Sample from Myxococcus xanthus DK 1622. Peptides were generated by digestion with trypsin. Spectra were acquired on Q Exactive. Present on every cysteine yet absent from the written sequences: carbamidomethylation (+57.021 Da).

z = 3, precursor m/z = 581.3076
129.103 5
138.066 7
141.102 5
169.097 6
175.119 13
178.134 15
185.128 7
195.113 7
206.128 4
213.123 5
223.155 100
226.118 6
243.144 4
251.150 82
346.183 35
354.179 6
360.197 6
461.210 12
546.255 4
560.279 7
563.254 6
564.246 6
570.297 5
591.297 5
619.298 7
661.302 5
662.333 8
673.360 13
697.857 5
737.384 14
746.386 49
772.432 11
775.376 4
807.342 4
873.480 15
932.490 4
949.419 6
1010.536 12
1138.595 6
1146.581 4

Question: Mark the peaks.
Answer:
y1: 175.119
y3: 346.183
y4: 461.210
y5: 560.279
y6: 673.360
y7: 772.432
y8: 873.480
y9: 1010.536
y11: 1138.595
y14 2+: 697.857
y15 2+: 746.386
b2: 251.150
y15-H2O 2+: 737.384
a2: 223.155
PA-CO internal: 141.102
PA internal: 169.097
PAG internal: 226.118
PAGQ internal: 354.179

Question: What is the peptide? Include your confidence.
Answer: HLPAGQGAHTVLVDGNR [confident]

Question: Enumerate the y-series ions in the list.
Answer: y1, y3, y4, y5, y6, y7, y8, y9, y11, y14 and y15.